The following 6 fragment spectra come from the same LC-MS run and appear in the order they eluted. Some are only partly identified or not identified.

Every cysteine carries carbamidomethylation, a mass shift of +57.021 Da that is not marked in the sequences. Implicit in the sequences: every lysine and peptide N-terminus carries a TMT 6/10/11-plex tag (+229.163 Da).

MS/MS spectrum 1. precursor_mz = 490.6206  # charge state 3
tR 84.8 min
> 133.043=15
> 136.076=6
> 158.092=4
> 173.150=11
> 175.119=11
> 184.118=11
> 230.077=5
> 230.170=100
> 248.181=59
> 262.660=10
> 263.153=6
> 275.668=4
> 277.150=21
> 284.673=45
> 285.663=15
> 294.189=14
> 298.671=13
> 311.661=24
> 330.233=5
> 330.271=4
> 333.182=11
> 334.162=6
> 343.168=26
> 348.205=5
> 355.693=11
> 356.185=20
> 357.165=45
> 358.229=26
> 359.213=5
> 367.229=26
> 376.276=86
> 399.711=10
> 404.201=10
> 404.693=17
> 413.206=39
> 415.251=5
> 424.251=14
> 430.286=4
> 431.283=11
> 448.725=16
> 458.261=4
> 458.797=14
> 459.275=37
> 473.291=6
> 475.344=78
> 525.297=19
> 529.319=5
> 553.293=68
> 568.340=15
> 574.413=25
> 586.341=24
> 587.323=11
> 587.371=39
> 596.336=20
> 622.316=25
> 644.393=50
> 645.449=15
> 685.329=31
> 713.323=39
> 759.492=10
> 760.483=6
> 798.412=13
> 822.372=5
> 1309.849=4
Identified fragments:
376.276: y(1)+
475.344: y(2)+
574.413: y(3)+
645.449: y(4)+
760.483: y(5)+
358.229: b(1)+
459.275: b(2)+
596.336: b(3)+
298.671: b(3)++
355.693: b(4)++
413.206: b(5)++
448.725: b(6)++
404.201: b(5)-H2O++
404.693: b(5)-NH3++
330.233: a(1)+
431.283: a(2)+
568.340: a(3)+
230.170: intact tag
Putative peptide: QTHNN[Deamidated]AVVK
How sure: 55%
Alternative assignments: QTHN[Deamidated]NAVVK (prob. 45%)
From protein: Hexokinase-1 (HK1, P19367)
Taxon: Homo sapiens

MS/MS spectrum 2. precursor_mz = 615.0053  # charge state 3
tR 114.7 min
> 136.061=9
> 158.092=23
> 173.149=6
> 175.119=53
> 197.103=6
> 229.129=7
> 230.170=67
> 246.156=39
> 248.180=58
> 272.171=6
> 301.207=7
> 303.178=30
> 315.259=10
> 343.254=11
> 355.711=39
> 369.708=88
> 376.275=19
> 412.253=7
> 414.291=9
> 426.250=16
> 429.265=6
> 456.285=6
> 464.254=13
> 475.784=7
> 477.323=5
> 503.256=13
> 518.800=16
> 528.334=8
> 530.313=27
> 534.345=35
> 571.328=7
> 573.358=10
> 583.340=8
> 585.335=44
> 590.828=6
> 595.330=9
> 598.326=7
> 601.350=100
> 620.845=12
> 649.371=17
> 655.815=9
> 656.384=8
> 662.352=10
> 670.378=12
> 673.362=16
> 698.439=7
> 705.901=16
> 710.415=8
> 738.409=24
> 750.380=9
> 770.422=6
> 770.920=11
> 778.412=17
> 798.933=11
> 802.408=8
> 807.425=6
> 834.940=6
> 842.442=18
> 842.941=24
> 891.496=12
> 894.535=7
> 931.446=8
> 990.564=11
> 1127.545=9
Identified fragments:
175.119: y(1)+
246.156: y(2)+
303.178: y(3)+
503.256: y(5)+
673.362: y(7)+
802.408: y(8)+
931.446: y(9)+
750.380: y(15)++
343.254: b(1)+
414.291: b(2)+
528.334: b(3)+
698.439: b(5)+
456.285: b(7)++
620.845: b(10)++
670.378: b(11)++
705.901: b(12)++
770.422: b(13)++
798.933: b(14)++
158.092: y(1)-NH3+
229.129: y(2)-NH3+
1127.545: y(11)-NH3+
894.535: b(7)-NH3+
315.259: a(1)+
230.170: intact tag
770.920: b(13)++ iso1
Putative peptide: LANGLGREEAVAEGAR isolated at M+1
How sure: 99%
Alternative assignments: nothing close
Bond coverage: 13 of 15
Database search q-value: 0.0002
From protein: Interferon regulatory factor 2-binding protein 1 (IRF2BP1, Q8IU81)
Taxon: Homo sapiens

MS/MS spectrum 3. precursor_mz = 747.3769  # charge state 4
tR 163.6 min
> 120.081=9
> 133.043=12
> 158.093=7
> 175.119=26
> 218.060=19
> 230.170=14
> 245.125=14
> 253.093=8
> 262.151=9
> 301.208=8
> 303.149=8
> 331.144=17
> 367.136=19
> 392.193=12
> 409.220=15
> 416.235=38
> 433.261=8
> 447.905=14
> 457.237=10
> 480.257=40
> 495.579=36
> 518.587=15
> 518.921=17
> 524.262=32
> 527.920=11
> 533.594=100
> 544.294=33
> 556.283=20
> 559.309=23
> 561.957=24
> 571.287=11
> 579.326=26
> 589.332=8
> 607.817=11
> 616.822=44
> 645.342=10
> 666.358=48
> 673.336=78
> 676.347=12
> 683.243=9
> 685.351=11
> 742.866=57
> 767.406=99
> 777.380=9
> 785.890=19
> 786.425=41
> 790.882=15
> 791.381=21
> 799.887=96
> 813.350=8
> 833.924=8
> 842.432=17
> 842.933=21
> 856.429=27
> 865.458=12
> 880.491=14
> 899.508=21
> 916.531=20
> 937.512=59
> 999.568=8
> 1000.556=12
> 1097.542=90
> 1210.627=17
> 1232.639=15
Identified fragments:
175.119: y(1)+
262.151: y(2)+
409.220: y(3)+
480.257: y(4)+
579.326: y(5)+
666.358: y(6)+
767.406: y(7)+
880.491: y(8)+
937.512: y(9)+
1097.542: y(10)+
1210.627: y(11)+
301.208: b(1)+
416.235: b(2)+
544.294: b(3)+
673.336: b(4)+
786.425: b(5)+
899.508: b(6)+
158.093: y(1)-NH3+
245.125: y(2)-NH3+
392.193: y(3)-NH3+
1232.639: b(9)-CH4SO+
645.342: a(4)+
742.866: parent-NH3++++
218.060: int. CG
253.093: int. HD
331.144: int. ICG
367.136: int. HDN
120.081: immonium F
133.043: immonium C(cam)
230.170: intact tag
Putative peptide: ADQELLM[Oxidation]YSHDNIICGITSVAFSR isolated at M+1
How sure: 85%
Alternative assignments: nothing close
Bond coverage: 17 of 23
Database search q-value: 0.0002
From protein: Guanine nucleotide-binding protein G(I)/G(S)/G(T) subunit beta-2 (GNB2, P62879)
Taxon: Homo sapiens

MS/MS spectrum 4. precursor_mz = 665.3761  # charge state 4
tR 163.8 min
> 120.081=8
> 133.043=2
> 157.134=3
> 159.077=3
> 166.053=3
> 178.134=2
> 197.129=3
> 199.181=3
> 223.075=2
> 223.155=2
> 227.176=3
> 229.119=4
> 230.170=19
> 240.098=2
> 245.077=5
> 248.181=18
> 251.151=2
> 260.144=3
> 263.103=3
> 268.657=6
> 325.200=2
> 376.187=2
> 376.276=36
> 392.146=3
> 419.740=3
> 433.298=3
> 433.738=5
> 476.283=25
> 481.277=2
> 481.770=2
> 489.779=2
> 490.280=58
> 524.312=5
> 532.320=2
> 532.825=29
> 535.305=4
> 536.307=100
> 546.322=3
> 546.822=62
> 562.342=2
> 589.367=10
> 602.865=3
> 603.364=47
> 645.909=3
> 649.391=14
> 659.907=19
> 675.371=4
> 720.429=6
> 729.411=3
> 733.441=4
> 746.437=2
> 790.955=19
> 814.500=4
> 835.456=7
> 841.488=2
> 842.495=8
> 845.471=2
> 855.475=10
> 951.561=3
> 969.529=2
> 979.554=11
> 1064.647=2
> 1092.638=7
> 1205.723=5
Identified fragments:
376.276: y(1)+
536.307: y(2)+
268.657: y(2)++
649.391: y(3)+
325.200: y(3)++
720.429: y(4)+
835.456: y(5)+
729.411: b(6)+
842.495: b(7)+
979.554: b(8)+
490.280: b(8)++
1092.638: b(9)+
546.822: b(9)++
1205.723: b(10)+
603.364: b(10)++
659.907: b(11)++
733.441: b(12)++
790.955: b(13)++
855.475: b(14)++
969.529: b(16)++
260.144: y(2)-NH3++
481.277: b(8)-H2O++
481.770: b(8)-NH3++
814.500: a(7)+
951.561: a(8)+
1064.647: a(9)+
199.181: int. II-CO
223.155: int. LH-CO
227.176: int. II
229.119: int. ID
245.077: int. DE
251.151: int. LH
263.103: int. FD
376.187: int. IFD
392.146: int. FDE
120.081: immonium F
133.043: immonium C(cam)
230.170: intact tag
Putative peptide: LGANSGLHIIIFDEIDAICK isolated at M+1
How sure: 99%
Alternative assignments: nothing close
Bond coverage: 14 of 19
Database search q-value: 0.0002
From protein: Vesicle-fusing ATPase (NSF, P46459)
Taxon: Homo sapiens

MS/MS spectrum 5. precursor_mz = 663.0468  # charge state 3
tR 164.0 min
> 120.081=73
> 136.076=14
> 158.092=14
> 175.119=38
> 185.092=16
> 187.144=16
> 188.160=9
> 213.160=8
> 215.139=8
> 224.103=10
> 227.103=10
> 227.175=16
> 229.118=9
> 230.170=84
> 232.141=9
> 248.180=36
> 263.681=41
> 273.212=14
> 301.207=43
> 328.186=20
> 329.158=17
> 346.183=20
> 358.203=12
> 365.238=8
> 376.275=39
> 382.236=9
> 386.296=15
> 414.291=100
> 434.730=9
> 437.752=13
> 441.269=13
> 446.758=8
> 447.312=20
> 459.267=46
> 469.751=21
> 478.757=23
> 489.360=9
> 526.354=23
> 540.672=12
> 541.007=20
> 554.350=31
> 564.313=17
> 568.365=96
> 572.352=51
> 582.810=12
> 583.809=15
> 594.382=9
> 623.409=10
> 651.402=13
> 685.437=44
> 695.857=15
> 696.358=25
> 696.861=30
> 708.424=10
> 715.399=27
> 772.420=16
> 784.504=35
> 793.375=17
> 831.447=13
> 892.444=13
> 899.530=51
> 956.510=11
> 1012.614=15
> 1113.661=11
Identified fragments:
175.119: y(1)+
232.141: y(2)+
346.183: y(3)+
459.267: y(4)+
572.352: y(5)+
685.437: y(6)+
784.504: y(7)+
899.530: y(8)+
1012.614: y(9)+
1113.661: y(10)+
301.207: b(1)+
414.291: b(2)+
568.365: b(4)+
715.399: b(5)+
772.420: b(6)+
158.092: y(1)-NH3+
329.158: y(3)-NH3+
651.402: b(5)-CH4SO+
708.424: b(6)-CH4SO+
956.510: b(8)-H2O+
273.212: a(1)+
386.296: a(2)+
187.144: int. TI-CO
213.160: int. VI
215.139: int. TI
227.175: int. IL
229.118: int. ID
328.186: int. IDV
441.269: int. IDVI
230.170: intact tag
Putative peptide: ALPGM[Oxidation]GTTIDVILINGR isolated at M+1
How sure: 95%
Alternative assignments: nothing close
Bond coverage: 15 of 16
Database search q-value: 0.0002
From protein: Eukaryotic translation initiation factor 5B (EIF5B, O60841)
Taxon: Homo sapiens

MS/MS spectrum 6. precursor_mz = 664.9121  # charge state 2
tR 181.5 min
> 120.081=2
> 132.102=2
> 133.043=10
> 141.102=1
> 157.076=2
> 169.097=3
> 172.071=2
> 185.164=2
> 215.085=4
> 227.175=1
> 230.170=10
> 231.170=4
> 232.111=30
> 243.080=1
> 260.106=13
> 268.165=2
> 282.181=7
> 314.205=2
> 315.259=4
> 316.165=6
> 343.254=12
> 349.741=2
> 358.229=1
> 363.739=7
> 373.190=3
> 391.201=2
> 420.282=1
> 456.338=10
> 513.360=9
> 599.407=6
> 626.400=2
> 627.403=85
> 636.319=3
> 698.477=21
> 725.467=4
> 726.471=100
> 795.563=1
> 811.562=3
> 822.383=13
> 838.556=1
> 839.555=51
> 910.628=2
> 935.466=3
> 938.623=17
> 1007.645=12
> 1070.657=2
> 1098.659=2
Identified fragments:
132.102: y(1)+
231.170: y(2)+
391.201: y(3)+
343.254: b(1)+
456.338: b(2)+
513.360: b(3)+
627.403: b(4)+
726.471: b(5)+
839.555: b(6)+
938.623: b(7)+
1098.659: b(8)+
373.190: y(3)-H2O+
315.259: a(1)+
599.407: a(4)+
698.477: a(5)+
811.562: a(6)+
910.628: a(7)+
1070.657: a(8)+
172.071: int. GN
232.111: int. VC-CO
260.106: int. VC
133.043: immonium C(cam)
230.170: intact tag
Putative peptide: LLGNVLVCVL
How sure: 99%
Alternative assignments: nothing close
Bond coverage: 9 of 9
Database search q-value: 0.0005
Cleavage: one end was not made by the enzyme

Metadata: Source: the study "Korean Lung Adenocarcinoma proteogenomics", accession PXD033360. Sample source (organism): Homo sapiens. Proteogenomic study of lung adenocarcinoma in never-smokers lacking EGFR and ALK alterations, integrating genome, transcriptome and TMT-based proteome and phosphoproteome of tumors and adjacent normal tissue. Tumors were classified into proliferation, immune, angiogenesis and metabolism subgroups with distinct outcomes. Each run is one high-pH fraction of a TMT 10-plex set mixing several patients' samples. The sample: material: lung tissue; clinical group: never-smoker lung adenocarcinoma without EGFR or ALK alteration; extract: tryptic peptides, high-pH reversed-phase fraction, global proteome; fraction: 10. Digestion enzyme: trypsin. Setup: Q Exactive, HCD.